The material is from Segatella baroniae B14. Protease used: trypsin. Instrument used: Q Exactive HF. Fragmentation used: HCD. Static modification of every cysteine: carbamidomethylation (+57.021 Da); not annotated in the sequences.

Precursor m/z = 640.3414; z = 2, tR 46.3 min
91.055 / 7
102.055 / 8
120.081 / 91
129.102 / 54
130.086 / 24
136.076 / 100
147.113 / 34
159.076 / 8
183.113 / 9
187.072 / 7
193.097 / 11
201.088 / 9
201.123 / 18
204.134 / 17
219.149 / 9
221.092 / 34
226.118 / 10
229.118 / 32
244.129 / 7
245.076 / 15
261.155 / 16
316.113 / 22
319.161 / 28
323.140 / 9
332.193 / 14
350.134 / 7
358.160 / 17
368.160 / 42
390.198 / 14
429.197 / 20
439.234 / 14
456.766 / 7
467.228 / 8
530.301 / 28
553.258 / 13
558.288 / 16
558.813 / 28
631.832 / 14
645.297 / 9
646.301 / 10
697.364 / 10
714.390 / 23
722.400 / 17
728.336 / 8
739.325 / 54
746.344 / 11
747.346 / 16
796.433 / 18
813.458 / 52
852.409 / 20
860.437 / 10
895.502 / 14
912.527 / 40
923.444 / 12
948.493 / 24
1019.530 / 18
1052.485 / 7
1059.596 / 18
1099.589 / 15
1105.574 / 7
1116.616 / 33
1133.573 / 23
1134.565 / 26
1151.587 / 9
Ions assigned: 102.055 = E immonium, 120.081 = F immonium, 129.102 = y1-H2O, 130.086 = y1-NH3, 136.076 = Y immonium, 147.113 = y1, 193.097 = a2, 201.088 = int. EA, 221.092 = b2, 244.129 = y2-NH3, 261.155 = y2, 332.193 = y3, 368.160 = b3, 439.234 = a4, 456.766 = y8 2+, 467.228 = b4, 530.301 = y9 2+, 558.288 = y5, 558.813 = y10 2+, 631.832 = prec-NH3 2+, 697.364 = y6-NH3, 714.390 = y6, 722.400 = b6, 796.433 = y7-NH3, 813.458 = y7, 895.502 = y8-NH3, 912.527 = y8, 948.493 = b8, 1019.530 = b9, 1059.596 = y9, 1099.589 = y10-NH3, 1105.574 = a10, 1116.616 = y10, 1133.573 = b10
Assignment: YGFVVRPEANK, probability 0.99
PTMs: none | Cleavages seen: 9 of 10 | Source protein: Large ribosomal subunit protein uL23 (rplW, D8E059)